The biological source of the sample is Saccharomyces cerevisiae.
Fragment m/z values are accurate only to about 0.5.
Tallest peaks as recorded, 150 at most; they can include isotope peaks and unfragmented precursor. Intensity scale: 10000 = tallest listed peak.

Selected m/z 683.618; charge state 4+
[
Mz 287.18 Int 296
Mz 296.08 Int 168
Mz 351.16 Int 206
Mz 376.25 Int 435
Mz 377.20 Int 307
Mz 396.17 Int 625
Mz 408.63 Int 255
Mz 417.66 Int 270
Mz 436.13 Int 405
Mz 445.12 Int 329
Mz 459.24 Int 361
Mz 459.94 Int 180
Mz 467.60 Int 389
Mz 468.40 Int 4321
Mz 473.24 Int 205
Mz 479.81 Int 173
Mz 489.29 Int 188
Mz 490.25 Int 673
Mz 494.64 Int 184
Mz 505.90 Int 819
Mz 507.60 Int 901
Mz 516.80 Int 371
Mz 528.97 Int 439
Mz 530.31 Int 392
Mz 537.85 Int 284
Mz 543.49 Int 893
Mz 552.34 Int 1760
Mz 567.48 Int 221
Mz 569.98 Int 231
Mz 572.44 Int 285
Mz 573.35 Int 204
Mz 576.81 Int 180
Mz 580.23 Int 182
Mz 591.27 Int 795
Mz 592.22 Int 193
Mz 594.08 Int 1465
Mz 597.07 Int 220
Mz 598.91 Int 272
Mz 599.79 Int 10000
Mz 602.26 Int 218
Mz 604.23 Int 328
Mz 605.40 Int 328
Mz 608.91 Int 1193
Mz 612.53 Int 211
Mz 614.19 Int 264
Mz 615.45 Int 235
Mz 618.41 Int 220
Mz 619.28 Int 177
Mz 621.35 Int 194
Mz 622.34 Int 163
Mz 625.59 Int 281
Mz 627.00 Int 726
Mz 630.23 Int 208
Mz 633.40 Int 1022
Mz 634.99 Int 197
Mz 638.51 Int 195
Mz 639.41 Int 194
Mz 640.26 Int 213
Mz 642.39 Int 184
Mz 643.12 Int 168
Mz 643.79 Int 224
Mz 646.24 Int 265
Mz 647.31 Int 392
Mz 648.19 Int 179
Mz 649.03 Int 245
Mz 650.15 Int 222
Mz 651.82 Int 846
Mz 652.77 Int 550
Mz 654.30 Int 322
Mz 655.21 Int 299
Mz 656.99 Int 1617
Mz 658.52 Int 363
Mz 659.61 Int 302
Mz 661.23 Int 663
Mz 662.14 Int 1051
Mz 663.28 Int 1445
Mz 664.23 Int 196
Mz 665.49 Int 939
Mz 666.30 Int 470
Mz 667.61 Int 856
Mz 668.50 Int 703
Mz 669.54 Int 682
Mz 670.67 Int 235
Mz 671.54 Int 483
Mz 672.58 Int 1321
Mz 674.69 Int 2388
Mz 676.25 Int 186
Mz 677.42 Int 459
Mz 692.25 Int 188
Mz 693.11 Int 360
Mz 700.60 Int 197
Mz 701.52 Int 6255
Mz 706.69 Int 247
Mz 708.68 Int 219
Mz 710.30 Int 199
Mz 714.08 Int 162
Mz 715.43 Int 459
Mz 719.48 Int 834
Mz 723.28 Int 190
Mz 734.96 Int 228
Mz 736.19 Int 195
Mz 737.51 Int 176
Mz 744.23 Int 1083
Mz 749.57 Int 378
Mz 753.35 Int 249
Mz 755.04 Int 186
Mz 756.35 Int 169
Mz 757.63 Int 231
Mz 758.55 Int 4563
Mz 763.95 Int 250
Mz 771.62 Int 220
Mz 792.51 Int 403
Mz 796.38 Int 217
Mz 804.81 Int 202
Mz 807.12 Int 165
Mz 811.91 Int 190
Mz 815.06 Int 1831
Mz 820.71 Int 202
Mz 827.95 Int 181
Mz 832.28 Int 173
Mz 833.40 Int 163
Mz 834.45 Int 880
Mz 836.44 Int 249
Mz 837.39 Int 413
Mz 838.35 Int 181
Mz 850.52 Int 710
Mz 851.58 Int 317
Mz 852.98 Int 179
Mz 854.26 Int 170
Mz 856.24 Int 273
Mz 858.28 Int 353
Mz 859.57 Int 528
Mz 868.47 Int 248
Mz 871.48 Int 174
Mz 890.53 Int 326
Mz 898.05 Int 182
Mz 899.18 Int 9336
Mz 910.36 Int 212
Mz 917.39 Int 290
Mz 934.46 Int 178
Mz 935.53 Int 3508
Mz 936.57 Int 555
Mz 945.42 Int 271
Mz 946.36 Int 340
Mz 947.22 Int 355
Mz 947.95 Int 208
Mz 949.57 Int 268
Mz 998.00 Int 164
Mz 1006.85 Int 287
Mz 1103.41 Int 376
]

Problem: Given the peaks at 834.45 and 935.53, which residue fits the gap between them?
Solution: The gap is 101.08, which matches threonine (T), residue mass 101.05.

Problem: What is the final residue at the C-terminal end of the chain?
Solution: R, arginine.

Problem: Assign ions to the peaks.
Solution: y9++ at 701.52 | y10++ at 758.55 | y11++ at 815.06 | y13++ at 899.18 | y14+++ at 633.40 | b2+ at 490.25 | b4+ at 719.48 | b5+ at 834.45 | b6+ at 935.53 | b8++ at 552.34 | b9++ at 608.91 | b10-H2O++ at 656.99 | y9+++ or b6++ at 468.40 | y13+++ or b9-H2O++ at 599.79 | b6+ isotope at 936.57

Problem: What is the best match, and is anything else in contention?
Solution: (tmt)-M(ox)ITQDTPALNPTEEHYLK(tmt)R (prob. 99%)

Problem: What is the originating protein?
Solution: PX domain-containing protein LEC1 (LEC1, Q06839), residues 1 to 19.